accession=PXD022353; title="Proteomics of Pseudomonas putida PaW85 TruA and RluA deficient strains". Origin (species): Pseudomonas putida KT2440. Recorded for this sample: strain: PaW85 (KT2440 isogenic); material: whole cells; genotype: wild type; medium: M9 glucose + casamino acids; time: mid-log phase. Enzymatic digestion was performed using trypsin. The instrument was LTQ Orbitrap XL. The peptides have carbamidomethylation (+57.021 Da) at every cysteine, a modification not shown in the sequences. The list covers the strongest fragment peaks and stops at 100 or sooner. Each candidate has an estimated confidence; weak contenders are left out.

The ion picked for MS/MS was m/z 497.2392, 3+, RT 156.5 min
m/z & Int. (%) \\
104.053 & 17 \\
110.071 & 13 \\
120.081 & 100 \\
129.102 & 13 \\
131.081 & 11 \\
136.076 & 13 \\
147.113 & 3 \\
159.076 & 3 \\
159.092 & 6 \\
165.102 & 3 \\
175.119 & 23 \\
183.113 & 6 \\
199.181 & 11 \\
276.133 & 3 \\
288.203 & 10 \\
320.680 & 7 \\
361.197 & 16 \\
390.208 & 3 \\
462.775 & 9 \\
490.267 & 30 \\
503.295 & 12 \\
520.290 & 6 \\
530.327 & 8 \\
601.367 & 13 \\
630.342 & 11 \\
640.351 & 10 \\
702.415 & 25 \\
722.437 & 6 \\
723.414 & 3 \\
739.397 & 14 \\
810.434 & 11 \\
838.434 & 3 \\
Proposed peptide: SASAFGMDYNSLVK (0.90)
PTMs: none | Molecular formula: C65H100N16O22S | Calculated mass: 1488.6919 Da | Intensity explained: 40% | Bonds covered: 4 of 13 | Protein match: Alanine--tRNA ligase (alaS, Q88EI8) | Measured neutral mass: 1488.696 Da | Order taken from the database: S1-A2, S3-M7, Y9-V13
Peak identities: 104.053 is imm. M, 120.081 is imm. F, 129.102 is y1-H2O+, 131.081 is a2+, 136.076 is imm. Y, 147.113 is y1+, 159.076 is b2+, 276.133 is internal AFG, 723.414 is y6+, 838.434 is y7+